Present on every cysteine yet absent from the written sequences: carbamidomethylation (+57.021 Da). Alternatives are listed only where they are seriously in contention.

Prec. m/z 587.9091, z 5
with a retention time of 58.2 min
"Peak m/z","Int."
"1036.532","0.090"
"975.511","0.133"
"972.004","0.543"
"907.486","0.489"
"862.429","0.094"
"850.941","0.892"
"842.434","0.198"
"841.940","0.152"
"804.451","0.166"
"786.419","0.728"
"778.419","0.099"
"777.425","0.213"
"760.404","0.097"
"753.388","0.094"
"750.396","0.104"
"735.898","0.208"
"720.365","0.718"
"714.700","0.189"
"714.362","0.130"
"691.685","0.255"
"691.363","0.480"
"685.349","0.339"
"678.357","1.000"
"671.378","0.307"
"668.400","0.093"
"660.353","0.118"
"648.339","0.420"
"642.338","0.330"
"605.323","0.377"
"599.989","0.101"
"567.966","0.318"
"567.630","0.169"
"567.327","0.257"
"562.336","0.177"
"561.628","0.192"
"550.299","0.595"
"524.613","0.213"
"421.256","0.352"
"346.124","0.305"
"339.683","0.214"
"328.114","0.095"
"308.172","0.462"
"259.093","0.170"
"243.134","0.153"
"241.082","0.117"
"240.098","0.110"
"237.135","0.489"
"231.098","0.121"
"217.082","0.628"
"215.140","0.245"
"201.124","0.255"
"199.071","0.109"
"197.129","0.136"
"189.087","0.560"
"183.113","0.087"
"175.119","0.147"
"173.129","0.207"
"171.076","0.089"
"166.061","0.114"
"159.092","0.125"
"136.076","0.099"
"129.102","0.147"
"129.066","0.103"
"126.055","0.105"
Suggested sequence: VHALEQVSQELETQ(+0.98)LRMHLESKATR via the M+1 peak (0.75) / VHALEQVSQ(+0.98)ELETQ(+0.98)LRMHLESKATR (0.10)
A deamidated peptide is hard to tell from a heavier isotope of the unmodified one.
From protein: Phakinin (BFSP2, Q13515); Organism: Homo sapiens
Assigned peaks under the best match: y1 at 175.119; internal ES-CO at 189.087; internal ES-H2O at 199.071; internal LE-CO at 215.140; internal ES at 217.082; internal ET at 231.098; b2 at 237.135; internal LE at 243.134; b3 at 308.172; b6 2+ at 339.683; b4 at 421.256; y13 3+ at 524.613; b5 at 550.299; y5 at 562.336; y14 3+ at 567.630; y14 3+ isotope at 567.966; y15 3+ at 605.323; y16 3+ at 648.339; b6-H2O at 660.353; y11 2+ at 671.378; b6 at 678.357; y12 2+ at 735.898; b7-NH3 at 760.404; b7 at 777.425; y13 2+ at 786.419; y7 at 804.451; y14-H2O 2+ at 841.940; y14-NH3 2+ at 842.434; y14 2+ at 850.941; y15 2+ at 907.486; y16 2+ at 972.004

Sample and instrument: Species sampled: Homo sapiens. Sample conditions: material: lens fiber cells; extract: urea-soluble fraction; lens region: inner nucleus. Peptides were produced with trypsin as the protease. Instrument: Q Exactive, HCD.